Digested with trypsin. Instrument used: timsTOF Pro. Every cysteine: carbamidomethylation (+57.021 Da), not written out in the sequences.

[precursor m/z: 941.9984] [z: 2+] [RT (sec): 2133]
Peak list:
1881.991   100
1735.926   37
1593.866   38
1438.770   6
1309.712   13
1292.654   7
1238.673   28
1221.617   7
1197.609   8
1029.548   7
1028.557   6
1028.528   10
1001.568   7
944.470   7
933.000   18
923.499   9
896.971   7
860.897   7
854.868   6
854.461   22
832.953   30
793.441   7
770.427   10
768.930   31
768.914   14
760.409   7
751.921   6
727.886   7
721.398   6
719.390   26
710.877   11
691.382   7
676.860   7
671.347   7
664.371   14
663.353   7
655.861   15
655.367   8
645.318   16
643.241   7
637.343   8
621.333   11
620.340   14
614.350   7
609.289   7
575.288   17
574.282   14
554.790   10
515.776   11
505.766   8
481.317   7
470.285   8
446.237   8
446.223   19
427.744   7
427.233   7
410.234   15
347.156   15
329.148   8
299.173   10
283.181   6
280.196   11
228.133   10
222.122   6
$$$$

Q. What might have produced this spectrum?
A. IARPDLTSSSPIAQVGAAE
Confidence: high
Next best: n/a

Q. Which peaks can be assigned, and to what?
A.
  228.133 internal-QV
  299.173 internal-AQV
  329.148 y4-H2O
  347.156 y4
  446.223 y5
  505.766 b10-H2O 2+
  554.790 b11-NH3 2+
  574.282 y6
  645.318 y7
  655.367 b13 2+
  710.877 b14-NH3 2+
  719.390 b14 2+
  760.409 b15-NH3 2+
  768.930 b15 2+
  832.953 b17 2+
  854.461 b8
  923.499 b9-H2O
  933.000 p-H2O 2+
  1028.528 b10
  1238.673 b12
  1309.712 b13
  1593.866 b16
  1735.926 b18